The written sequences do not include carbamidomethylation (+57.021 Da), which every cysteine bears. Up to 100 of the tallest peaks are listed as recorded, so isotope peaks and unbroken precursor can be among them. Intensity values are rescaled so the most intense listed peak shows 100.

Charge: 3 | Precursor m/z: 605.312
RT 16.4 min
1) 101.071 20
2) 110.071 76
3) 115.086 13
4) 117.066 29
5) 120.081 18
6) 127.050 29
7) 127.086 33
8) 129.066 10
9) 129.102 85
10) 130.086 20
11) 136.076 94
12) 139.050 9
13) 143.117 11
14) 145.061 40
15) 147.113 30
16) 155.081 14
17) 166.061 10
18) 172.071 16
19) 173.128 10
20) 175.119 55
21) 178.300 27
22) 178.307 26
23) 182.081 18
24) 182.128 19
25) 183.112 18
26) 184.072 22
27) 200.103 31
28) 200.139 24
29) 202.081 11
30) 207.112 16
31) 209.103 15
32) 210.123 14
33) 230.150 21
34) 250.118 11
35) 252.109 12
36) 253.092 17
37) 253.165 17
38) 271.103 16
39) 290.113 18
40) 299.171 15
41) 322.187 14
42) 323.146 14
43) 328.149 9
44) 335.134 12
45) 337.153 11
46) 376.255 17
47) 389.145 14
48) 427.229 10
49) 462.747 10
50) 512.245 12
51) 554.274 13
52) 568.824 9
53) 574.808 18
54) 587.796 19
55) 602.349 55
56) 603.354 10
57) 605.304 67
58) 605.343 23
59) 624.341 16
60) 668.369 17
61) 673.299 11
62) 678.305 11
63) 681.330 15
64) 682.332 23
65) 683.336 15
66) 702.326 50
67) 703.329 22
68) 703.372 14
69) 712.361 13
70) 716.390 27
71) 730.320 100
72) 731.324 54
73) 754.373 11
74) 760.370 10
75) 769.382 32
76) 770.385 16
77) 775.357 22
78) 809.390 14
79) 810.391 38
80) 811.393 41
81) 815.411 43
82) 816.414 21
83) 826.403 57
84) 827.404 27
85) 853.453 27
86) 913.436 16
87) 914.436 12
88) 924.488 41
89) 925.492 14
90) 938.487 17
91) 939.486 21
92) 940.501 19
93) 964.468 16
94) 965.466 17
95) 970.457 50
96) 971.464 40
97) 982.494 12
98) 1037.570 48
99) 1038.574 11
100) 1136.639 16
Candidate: GSGNYAQVIAHNPETKK [99%]
Mods: none | Theoretical neutral mass: 1812.9119 Da | Matched intensity: 35% | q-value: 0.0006 | Protein: Large ribosomal subunit protein uL2 (O3P69_019233, A0AAW0SVU7) | Residues: 129-145 | Precursor neutral mass: 1812.914 Da | Order not shown by the fragments: G1-S2, N4-Y5, A6-Q7, P13-E14, T15-K16
Annotated peaks: imm(Q) 101.071, imm(H) 110.071, a2 117.066, b2-H2O 127.050, y1-H2O 129.102, y1-NH3 130.086, imm(Y) 136.076, b2 145.061, y1 147.113, b3-H2O 184.072, b3 202.081, int(AQV) 299.171, int(IAH) 322.187, int(AHN) 323.146, int(PET) 328.149, int(GNY) 335.134, y3 376.255, y7++ 427.229, y8++ 462.747, y10++ 568.824, y5 602.349, y5 isotope 603.354, y11-NH3++ 624.341, y12++ 668.369, y6 716.390, y7 853.453, y8 924.488, y8 isotope 925.492, y9 1037.570, y9 isotope 1038.574, y10 1136.639

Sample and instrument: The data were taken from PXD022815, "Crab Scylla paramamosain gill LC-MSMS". The sample was obtained from Scylla paramamosain. The sample was digested using trypsin. The instrument in this experiment was Orbitrap Fusion Lumos; ions were fragmented by HCD.